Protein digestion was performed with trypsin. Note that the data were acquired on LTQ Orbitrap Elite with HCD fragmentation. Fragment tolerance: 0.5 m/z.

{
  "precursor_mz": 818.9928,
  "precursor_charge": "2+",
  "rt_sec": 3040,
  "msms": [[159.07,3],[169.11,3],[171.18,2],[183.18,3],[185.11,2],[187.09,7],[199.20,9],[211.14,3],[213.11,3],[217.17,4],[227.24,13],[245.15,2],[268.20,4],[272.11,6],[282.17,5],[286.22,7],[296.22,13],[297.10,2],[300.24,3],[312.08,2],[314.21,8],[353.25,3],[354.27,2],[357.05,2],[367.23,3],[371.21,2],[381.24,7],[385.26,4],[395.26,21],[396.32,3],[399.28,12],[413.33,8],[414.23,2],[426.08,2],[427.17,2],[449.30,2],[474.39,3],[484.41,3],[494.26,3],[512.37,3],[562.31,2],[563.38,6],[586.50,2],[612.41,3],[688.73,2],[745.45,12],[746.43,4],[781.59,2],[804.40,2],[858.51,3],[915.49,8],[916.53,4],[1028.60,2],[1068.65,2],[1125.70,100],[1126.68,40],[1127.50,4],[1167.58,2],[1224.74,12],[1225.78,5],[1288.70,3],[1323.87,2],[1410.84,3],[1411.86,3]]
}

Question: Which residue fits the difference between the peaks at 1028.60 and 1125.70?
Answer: The difference is 97.10, which corresponds to proline (P), residue mass 97.05.

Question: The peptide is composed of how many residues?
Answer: It contains 15 residues.

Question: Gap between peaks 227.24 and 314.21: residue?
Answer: The separation is 86.97, consistent with serine (S) at residue mass 87.03.

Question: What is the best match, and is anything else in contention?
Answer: LISVVPIGIPNYVPR (0.99)

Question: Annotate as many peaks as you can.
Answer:
199.20,a2+
227.24,b2+
272.11,y2+
286.22,a3+
296.22,b3-H2O+
314.21,b3+
353.25,y3-H2O+
371.21,y3+
385.26,a4+
395.26,b4-H2O+
413.33,b4+
414.23,b4+ isotope
484.41,a5+
512.37,b5+
563.38,y10++
745.45,y6+
746.43,y6+ isotope
858.51,y7+
915.49,y8+
916.53,y8+ isotope
1028.60,y9+
1125.70,y10+
1126.68,y10+ isotope
1224.74,y11+
1225.78,y11+ isotope
1410.84,y13+
1411.86,y13+ isotope

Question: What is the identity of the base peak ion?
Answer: The identity of the m/z 1125.70 peak is y10+: the last 10 residues (PIGIPNYVPR), charge 1+.

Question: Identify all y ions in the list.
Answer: y2, y3, y6, y7, y8, y9, y10, y11 and y13.